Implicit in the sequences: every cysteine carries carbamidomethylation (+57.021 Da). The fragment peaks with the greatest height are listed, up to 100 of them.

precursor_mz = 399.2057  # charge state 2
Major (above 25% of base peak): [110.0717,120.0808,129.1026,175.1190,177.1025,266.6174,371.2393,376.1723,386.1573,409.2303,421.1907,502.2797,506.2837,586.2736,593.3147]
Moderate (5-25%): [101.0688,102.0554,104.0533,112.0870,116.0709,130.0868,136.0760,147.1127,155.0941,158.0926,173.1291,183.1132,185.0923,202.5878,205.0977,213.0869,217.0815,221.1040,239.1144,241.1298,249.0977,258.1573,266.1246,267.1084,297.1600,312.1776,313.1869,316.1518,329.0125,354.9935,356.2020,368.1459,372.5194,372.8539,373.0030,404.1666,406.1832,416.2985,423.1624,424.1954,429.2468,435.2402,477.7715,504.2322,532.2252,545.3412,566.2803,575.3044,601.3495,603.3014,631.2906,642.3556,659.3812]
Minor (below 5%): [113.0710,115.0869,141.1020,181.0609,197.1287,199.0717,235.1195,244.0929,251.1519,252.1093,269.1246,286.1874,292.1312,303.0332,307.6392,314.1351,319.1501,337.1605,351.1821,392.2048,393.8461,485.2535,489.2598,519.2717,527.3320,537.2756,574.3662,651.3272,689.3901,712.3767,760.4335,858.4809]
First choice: GFSPPHR, 99%
Formula: C36H52N12O9; Theoretical neutral mass: 796.3980 Da; Precursor error: -1.5 ppm; Bond coverage: 5 of 6; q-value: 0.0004; Protein: Serine/threonine-protein phosphatase 2B catalytic subunit beta isoform (Ppp3cb, P48453); Location: 470-476; Taxon: Mus musculus; Neutral mass: 796.397 Da; Order taken from the database: G1-F2
Assigned peaks: 110.0717 (imm H), 175.1190 (y1), 506.2837 (y4), 177.1025 (a2), 120.0808 (imm F), 409.2303 (y3), 593.3147 (y5), 205.0977 (b2), 575.3044 (y5-H2O), 158.0926 (y1-NH3), 112.0870 (imm R-NH3), 312.1776 (y2), 297.1600 (y5^2), 292.1312 (b3), 392.2048 (y3-NH3), 489.2598 (y4-NH3)
Probable second peptide in the scan: HQASINELKR (3+, m/z 399.22): 266.1246 (b2), 337.1605 (b3), 416.2985 (y3), 424.1954 (b4), 537.2756 (b5), 545.3412 (y4), 659.3812 (y5)

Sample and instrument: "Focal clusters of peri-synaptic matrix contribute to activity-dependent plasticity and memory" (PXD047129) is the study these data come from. Species sampled: Mus musculus. The sample was digested using trypsin. Mass spectrometer used: Q Exactive HF.